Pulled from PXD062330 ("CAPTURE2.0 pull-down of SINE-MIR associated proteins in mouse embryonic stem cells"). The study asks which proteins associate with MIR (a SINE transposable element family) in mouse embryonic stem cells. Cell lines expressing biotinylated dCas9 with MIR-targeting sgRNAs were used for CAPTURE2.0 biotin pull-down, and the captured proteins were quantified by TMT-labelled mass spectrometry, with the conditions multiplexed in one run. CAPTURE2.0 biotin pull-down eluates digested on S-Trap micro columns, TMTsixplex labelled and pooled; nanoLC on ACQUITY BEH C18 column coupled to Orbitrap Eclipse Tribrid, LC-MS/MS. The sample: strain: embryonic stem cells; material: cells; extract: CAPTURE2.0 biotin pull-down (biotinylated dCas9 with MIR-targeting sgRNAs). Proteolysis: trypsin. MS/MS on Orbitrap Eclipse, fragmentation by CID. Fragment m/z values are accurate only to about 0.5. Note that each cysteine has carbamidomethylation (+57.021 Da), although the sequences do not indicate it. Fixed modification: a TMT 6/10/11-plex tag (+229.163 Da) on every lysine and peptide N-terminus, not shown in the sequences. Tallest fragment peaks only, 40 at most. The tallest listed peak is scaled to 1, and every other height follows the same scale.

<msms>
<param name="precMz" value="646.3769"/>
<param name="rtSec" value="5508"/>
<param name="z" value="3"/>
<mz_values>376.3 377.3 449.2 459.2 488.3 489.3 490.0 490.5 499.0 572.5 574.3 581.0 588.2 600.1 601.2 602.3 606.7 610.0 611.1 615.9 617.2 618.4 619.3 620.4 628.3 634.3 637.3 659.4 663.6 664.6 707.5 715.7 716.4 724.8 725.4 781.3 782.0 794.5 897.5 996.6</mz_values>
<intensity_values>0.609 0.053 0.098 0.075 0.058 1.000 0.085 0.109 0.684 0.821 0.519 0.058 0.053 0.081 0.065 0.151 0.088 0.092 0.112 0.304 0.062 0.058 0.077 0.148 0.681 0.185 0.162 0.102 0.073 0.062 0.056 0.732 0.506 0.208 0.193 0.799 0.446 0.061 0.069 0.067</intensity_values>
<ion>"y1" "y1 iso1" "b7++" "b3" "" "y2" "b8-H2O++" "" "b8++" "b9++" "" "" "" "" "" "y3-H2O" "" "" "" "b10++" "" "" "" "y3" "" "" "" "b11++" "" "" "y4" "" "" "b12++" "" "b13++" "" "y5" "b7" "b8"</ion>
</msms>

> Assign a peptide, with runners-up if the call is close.
1. SAAPLLDVFSSMLK (prob. 99%)

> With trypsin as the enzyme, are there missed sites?
None.

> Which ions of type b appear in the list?
b3, b7, b8, b9, b10, b11, b12 and b13.

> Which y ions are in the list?
y1, y2, y3, y4 and y5.

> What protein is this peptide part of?
Death-inducer obliterator 1 (Dido1, Q8C9B9), residues 822 to 835.